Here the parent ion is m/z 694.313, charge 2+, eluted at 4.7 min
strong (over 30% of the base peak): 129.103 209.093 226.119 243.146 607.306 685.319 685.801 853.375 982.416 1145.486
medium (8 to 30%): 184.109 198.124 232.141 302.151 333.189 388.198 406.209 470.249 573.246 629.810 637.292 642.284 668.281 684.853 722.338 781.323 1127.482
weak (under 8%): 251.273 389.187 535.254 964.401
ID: NKYEMDHHTGR - almost certain
PTMs: none
Chemical formula: C57H86N20O19S
Theoretical neutral mass: 1386.6099 Da
Intensity explained: 73%
Cleavages seen: 9 of 10
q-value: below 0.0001
From protein: Inorganic pyrophosphatase (ppa, Q0RBH9)
Location: 24-34
Taxon: Frankia alni
Order not shown by the fragments: G10-R11
Identified fragments:
| m/z | ion |
|---|---|
| 607.31 | y5 |
| 1145.49 | y9 |
| 982.42 | y8 |
| 226.12 | b2-NH3 |
| 685.80 | precursor-NH3 2+ |
| 853.38 | y7 |
| 243.15 | b2 |
| 470.25 | y4 |
| 406.21 | b3 |
| 333.19 | y3 |
| 722.34 | y6 |
| 573.25 | y9 2+ |
| 388.20 | b3-H2O |
| 232.14 | y2 |
| 637.29 | y10 2+ |
| 1127.48 | y9-H2O |
| 781.32 | b6 |
| 964.40 | y8-H2O |
| 535.25 | b4 |
| 389.19 | b3-NH3 |

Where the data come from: The sample material stems from Frankia alni ACN14a. Sample conditions: strain: ACN14a. The peptides result from digestion with trypsin. Data acquired on Q Exactive.